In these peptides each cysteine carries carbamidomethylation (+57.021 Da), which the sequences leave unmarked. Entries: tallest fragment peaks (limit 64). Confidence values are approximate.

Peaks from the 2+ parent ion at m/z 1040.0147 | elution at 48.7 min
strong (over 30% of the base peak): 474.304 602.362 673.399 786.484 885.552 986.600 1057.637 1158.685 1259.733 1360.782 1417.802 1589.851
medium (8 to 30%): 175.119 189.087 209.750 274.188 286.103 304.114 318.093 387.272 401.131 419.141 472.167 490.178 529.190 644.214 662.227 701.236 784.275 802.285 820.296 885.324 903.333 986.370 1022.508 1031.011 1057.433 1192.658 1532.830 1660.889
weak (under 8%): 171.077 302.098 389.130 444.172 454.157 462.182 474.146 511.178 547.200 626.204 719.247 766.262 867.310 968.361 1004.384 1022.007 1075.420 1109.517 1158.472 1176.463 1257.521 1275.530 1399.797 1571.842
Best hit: TSDN[Deamidated]AGDGTTTATVLAQSIVR
Conf.: 0.99
PTMs: deamidation on N4 | Theoretical neutral mass: 2078.0128 Da | Intensity explained: 89% | Cleavages seen: 19 of 20 | Organism: Cupriavidus necator | Observed mass: 2078.015 Da | Residues whose order the peaks leave open: T1-S2
What each peak is: b2-H2O at 171.077, y1 at 175.119, b2 at 189.087, y2 at 274.188, b3-H2O at 286.103, int(DN[Deamidated]A) at 302.098, b3 at 304.114, int(SDN[Deamidated]) at 318.093, y3 at 387.272, int(SDN[Deamidated]A) at 389.130, b4-H2O at 401.131, b4 at 419.141, a5 at 462.182, b5-H2O at 472.167, y4 at 474.304, b5 at 490.178, b6-H2O at 529.190, b6 at 547.200, y5 at 602.362, b7-H2O at 644.214, b7 at 662.227, y6 at 673.399, b8-H2O at 701.236, b8 at 719.247, y7 at 786.484, b9-H2O at 802.285, b9 at 820.296, y8 at 885.552, b10-H2O at 903.333, y9 at 986.600, b11-H2O at 1004.384, parent-H2O++ at 1031.011, y10 at 1057.637, b12-H2O at 1075.420, y11 at 1158.685, b13-H2O at 1176.463, y12 at 1259.733, b14-H2O at 1275.530, y13 at 1360.782, y14-H2O at 1399.797, y14 at 1417.802, y15 at 1532.830, y16-H2O at 1571.842, y16 at 1589.851, y17 at 1660.889

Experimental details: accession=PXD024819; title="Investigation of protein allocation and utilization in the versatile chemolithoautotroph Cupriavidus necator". The origin of the sample is Cupriavidus necator H16. Proteins were subjected to digestion with trypsin. How were the spectra acquired? On Q Exactive HF, using HCD.